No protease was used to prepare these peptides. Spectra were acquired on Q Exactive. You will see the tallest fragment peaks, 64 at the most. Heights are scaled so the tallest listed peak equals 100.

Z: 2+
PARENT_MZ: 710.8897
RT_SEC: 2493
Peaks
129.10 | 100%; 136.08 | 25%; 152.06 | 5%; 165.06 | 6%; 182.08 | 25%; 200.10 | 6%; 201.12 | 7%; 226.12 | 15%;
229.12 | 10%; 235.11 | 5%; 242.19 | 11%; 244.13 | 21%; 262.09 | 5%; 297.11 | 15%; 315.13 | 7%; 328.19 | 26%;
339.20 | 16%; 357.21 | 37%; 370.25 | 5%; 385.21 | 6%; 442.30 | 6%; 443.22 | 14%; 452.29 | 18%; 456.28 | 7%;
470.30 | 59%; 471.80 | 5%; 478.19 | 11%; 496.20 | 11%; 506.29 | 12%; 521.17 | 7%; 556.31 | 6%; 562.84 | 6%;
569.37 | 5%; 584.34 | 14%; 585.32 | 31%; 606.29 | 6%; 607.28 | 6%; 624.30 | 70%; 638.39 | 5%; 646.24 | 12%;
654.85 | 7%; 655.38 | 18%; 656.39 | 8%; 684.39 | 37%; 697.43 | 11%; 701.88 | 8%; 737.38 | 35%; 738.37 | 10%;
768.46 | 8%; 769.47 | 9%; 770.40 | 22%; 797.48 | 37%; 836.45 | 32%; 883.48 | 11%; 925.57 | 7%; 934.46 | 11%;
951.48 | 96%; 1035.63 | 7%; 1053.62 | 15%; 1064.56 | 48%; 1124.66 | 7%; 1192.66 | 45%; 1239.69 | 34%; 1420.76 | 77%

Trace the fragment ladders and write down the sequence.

With m/z 710.8897 and charge 2+, the precursor has a neutral mass of 1419.765 Da.

Start at 19.018 (water plus a proton) and follow the y series from the C-terminus:
y1 182.08: +163.06 = Y
y2 297.11: +115.03 = D
y4 496.20: +199.09 = maybe A + Q; order not shown
y5 624.30: +128.10 = K
y6 737.38: +113.08 = L/I
y7 836.45: +99.07 = V
y8 951.48: +115.03 = D
y9 1064.56: +113.08 = L/I
y10 1192.66: +128.10 = K
Step from the last y ion to MH+: 228.11 = maybe D + L/I, or E + V, or M + P; order not shown

The b series goes from the N-terminus, and its starting value is a proton (1.007):
b2 229.12: +228.11 = maybe D + L/I, or E + V, or M + P; order not shown
b3 357.21: +128.09 = K
b4 470.30: +113.09 = L/I
b5 585.32: +115.02 = D
b6 684.39: +99.07 = V
b7 797.48: +113.09 = L/I
b8 925.57: +128.09 = K
b9 1053.62: +128.05 = Q
b10 1124.66: +71.04 = A
b11 1239.69: +115.03 = D
MH+ less water exceeds the last b ion by 163.07, corresponding to Y

What the steps support is {228.11}KLDVLKQADY; they leave the rest open. L stands for leucine or isoleucine, which have the same mass.

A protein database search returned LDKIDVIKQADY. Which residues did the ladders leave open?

228.11 = LD (calculated 228.111)
The peptide's calculated mass is 1419.761 Da.

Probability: 99%
Peak identities:
136.08 → imm(Y)
182.08 → y1
200.10 → QA internal
201.12 → a2
229.12 → b2
242.19 → KI internal
244.13 → DK internal
297.11 → y2
315.13 → QAD internal
328.19 → IDV internal
339.20 → b3-H2O
357.21 → b3
370.25 → IKQ internal
442.30 → a4
443.22 → KQAD internal
452.29 → b4-H2O
456.28 → KIDV internal
470.30 → b4
478.19 → y4-H2O
496.20 → y4
562.84 → b10^2+
585.32 → b5
606.29 → y5-H2O
607.28 → y5-NH3
624.30 → y5
656.39 → a6
684.39 → b6
701.88 → p-H2O^2+
737.38 → y6
797.48 → b7
836.45 → y7
925.57 → b8
934.46 → y8-NH3
951.48 → y8
1035.63 → b9-H2O
1053.62 → b9
1064.56 → y9
1124.66 → b10
1192.66 → y10
1239.69 → b11
1420.76 → p